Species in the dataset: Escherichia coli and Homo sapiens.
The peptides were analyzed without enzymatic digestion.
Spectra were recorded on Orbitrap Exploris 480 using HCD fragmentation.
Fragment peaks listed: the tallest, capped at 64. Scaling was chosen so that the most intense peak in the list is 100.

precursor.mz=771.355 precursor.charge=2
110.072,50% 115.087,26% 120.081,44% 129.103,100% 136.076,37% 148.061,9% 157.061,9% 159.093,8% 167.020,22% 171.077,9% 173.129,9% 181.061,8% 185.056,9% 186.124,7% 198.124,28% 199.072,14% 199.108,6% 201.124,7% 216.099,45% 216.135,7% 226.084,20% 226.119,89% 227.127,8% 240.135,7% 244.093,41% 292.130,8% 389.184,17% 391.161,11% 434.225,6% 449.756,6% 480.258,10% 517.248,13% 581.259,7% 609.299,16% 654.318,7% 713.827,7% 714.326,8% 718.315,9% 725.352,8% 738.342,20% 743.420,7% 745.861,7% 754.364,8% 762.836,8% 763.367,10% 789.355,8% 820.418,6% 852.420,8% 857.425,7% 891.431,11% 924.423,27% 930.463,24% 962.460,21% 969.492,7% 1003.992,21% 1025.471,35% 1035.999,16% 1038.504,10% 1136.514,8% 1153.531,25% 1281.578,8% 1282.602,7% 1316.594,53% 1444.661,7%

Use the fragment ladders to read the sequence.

Precursor (2+) at m/z 771.355: neutral mass 1540.695 Da.

y series from the C-terminal end, starting value H2O + H+ (19.018):
y ion 480.258: +461.240 = an unresolved gap
y ion 609.299: +129.041 = E
y ion 738.342: +129.043 = E
y ion 924.423: +186.081 = W
y ion 1025.471: +101.048 = T
y ion 1153.531: +128.060 = Q
y ion 1316.594: +163.063 = Y
y ion 1444.661: +128.067 = Q
The whole peptide (MH+) lies 97.04 above the last y ion, matching P

In the b series, reading runs from the N-terminus and begins at a proton (1.007):
b2 226.119: +225.112 = a gap that may be P + Q (this step gives no order)
b3 389.184: +163.065 = Y

From these steps alone: PQYQTWEE[461.240].

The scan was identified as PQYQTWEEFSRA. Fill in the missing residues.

461.240 Da is FSRA, whose residues add up to 461.239.
The whole peptide comes to 1540.695 Da, against 1540.695 measured.

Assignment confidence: 99%
Identified fragments: F immonium 120.081, Y immonium 136.076, W immonium 159.093, a2 198.124, b2 226.119, int QY 292.130, b3 389.184, y4 480.258, y5 609.299, y11-H2O^2+ 713.827, y11-H2O^2+ isotope 714.326, b11-NH3^2+ 718.315, y6 738.342, prec-NH3^2+ 762.836, y7 924.423, y8 1025.471, y9-NH3 1136.514, y9 1153.531, y10 1316.594, y11 1444.661
Probably mixed in: NEFGYSNRVVDLMAHM(+15.99)ASKE (3+), giving y1 148.061, b2 244.093, b3 391.161, y4 434.225, y5 581.259, y7 789.355